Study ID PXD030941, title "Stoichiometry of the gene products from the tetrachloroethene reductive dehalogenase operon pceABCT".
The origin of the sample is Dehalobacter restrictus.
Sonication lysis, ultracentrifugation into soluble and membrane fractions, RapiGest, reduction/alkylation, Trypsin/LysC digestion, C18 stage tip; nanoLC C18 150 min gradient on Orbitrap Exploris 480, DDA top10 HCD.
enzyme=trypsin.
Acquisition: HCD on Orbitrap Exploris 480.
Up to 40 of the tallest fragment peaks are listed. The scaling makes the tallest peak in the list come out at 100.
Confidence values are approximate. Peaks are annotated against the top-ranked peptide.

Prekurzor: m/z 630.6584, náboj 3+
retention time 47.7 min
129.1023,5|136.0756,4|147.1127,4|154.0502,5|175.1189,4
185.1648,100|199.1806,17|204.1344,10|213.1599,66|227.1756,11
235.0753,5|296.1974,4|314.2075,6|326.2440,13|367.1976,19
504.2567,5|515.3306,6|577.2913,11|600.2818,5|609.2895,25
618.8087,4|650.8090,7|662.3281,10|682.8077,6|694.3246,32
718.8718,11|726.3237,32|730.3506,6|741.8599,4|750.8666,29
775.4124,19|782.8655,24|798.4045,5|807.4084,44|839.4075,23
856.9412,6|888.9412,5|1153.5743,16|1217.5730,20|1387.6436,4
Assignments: 129.1023: y1-H2O | 136.0756: imm. Y | 147.1127: y1 | 185.1648: a2 | 199.1806: IL-CO internal | 204.1344: y2 | 213.1599: b2 | 227.1756: IL internal | 235.0753: SM[Oxidation] internal | 296.1974: ILS-H2O internal | 314.2075: ILS internal | 326.2440: b3 | 367.1976: y3 | 504.2567: y4 | 577.2913: y10-CH4SO++ | 600.2818: y10-H2O++ | 609.2895: y10++ | 650.8090: y11-CH4SO++ | 682.8077: y11++ | 694.3246: y12-CH4SO++ | 726.3237: y12++ | 730.3506: y6 | 750.8666: y13-CH4SO++ | 782.8655: y13++ | 807.4084: y14-CH4SO++ | 839.4075: y14++ | 856.9412: y15-CH4SO++ | 888.9412: y15++ | 1153.5743: y10-CH4SO | 1217.5730: y10 | 1387.6436: y12-CH4SO
Suggested sequence: IVILSM[Oxidation]PM[Oxidation]SRPEHYGK
Confidence: confident
Could also be: none close
Modifications: oxidation on M6 and oxidation on M8
Elemental formula: C83H136N22O24S2
Intensity explained: 89%
Cleavages seen: 11 of 15
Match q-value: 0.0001
Protein's organism: Dehalobacter restrictus
Precursor neutral mass: 1888.953 Da